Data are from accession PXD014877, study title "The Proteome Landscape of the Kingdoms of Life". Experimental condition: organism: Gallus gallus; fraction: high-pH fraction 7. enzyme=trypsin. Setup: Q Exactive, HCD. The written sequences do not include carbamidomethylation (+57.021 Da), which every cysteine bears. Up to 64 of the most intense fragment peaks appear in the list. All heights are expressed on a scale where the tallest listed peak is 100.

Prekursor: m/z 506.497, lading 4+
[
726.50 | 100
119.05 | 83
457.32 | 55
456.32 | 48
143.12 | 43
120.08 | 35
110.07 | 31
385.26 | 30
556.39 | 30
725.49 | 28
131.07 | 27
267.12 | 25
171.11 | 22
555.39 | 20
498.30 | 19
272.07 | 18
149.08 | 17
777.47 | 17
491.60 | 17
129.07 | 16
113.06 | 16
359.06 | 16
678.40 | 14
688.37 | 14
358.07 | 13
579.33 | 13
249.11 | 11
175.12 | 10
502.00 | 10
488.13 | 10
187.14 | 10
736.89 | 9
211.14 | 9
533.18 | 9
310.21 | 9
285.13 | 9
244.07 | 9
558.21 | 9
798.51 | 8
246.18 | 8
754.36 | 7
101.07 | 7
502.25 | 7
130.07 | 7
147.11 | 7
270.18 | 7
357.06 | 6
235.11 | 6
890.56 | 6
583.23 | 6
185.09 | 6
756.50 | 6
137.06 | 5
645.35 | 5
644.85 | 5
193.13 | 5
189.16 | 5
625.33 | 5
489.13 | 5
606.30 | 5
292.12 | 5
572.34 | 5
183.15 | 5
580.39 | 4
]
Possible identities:
1) QCFDPSCTHIVVGHPLR [99%]
Modifications: only the fixed ones
Chemical formula: C87H135N27O25S2
Cleavages seen: 8 of 16
Neutral mass: 2021.959 Da
Order not fixed by the main ion series: Q1-D4, C7-H9, V12-H14, P15-L16
Explained peaks: y1 +R (175.12), y3 +PL (385.26), y3^2 (193.13), y6 +VGH (678.40), y7 +V (777.47), y8 +I (890.56), y11^2 +CTH (644.85), y12^2 +S (688.37), y13^2 +P (736.89), y13^3 (491.60), b2-NH3 (272.07), b4-H2O (533.18), b9-H2O^2 (558.21), a1 (101.07), parent-H2O^4 (502.00), int. PSCTH (583.23), H immonium (110.07), F immonium (120.08), parent-H2O^4 13C (502.25), y11^2 13C (645.35)